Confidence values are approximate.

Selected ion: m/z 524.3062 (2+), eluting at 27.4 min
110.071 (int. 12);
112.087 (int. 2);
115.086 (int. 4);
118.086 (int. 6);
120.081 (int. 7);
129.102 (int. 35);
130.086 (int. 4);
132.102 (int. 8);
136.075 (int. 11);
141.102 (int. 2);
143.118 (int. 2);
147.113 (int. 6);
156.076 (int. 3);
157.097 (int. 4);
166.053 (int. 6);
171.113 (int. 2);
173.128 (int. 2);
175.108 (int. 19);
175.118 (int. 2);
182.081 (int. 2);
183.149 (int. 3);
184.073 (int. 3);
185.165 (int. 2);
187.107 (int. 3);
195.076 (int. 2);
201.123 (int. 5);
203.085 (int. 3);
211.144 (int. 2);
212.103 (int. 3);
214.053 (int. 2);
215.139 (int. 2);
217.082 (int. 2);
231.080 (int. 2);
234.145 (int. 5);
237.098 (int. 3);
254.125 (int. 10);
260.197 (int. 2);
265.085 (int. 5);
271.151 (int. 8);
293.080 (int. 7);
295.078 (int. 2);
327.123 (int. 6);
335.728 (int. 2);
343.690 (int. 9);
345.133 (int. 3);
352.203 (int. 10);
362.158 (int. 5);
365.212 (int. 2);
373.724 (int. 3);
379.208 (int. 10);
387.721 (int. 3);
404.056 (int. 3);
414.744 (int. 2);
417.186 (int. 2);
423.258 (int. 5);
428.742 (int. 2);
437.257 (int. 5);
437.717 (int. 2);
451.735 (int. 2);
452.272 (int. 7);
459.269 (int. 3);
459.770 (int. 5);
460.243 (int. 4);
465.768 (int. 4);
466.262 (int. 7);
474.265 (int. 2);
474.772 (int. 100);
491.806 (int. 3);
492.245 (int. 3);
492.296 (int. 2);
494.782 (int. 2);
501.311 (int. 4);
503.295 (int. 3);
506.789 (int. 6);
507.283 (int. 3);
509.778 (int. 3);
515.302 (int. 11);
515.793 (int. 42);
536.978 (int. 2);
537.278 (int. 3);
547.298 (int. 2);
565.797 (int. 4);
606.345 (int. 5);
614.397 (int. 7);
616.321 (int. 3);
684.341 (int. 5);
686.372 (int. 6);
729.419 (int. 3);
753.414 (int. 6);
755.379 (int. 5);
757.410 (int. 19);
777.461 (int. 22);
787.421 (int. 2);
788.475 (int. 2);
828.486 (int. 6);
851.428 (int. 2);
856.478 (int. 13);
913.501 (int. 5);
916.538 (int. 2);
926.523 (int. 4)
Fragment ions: 118.086 is y1 +V; 175.108 is y2 +G; 501.311 is y5 +RAV; 614.397 is y6 +I; 777.461 is y7 +Y; 271.151 is b2 +NR; 547.298 is b4 +YI; 352.203 is b5++ +R; 387.721 is b6++ +A; 437.257 is b7++ +V; 465.768 is b8++ +G; 157.097 is y2-H2O; 916.538 is y8-NH3; 254.125 is b2-NH3; 417.186 is b3-NH3; 686.372 is b5-NH3; 343.690 is b5-NH3++; 757.410 is b6-NH3; 379.208 is b6-NH3++; 856.478 is b7-NH3; 428.742 is b7-NH3++; 913.501 is b8-NH3; 515.302 is precursor-H2O++; 515.793 is precursor-NH3++; 112.087 is immonium R-NH3; 136.075 is immonium Y
Proposed sequence: NRYIRAVGV, probability 0.99
PTMs: none
Molecular formula: C46H78N16O12
Bond coverage: 7 of 8
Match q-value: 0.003
Protein: Aminoacylase-1 (ACY1, Q03154)
Protein positions: 349-357
Taxon: Homo sapiens
Observed mass: 1046.598 Da

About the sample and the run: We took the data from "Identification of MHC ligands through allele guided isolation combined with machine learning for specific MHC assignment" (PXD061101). organism=Homo sapiens. Experimental condition: strain: LP-1; material: cell line MHC class I immunopeptides; extract: 50% acetonitrile C18 elution. Keep in mind that nobody digested this sample with a protease before measuring it. Peptides were fragmented with HCD and the spectra were recorded on Q Exactive.